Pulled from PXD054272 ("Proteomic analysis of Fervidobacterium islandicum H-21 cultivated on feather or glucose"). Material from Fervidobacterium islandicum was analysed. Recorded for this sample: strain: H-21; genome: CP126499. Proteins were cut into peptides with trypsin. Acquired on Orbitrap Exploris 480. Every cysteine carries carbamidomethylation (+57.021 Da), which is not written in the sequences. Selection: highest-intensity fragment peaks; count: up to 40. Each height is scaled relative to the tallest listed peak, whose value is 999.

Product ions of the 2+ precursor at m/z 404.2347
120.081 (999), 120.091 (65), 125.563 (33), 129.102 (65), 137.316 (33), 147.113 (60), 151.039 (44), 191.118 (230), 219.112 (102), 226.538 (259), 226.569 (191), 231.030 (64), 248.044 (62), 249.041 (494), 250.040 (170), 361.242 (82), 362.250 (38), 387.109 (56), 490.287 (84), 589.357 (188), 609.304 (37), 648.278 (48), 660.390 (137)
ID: FAVETLK (very strong)
Molecular formula: C38H62N8O11; Theoretical neutral mass: 806.4538 Da; Matched intensity: 55%; Bond coverage: 5 of 6; Source protein: ABC transporter substrate-binding protein (NA23_10125, A0AAI8CM95); Residues the ladder does not order: T5-L6
Ion assignments: 120.081 is Imm-F, 129.102 is y_1-H2O, 147.113 is y_1, 191.118 is a_2, 219.112 is b_2, 361.242 is y_3, 490.287 is y_4, 589.357 is y_5, 660.390 is y_6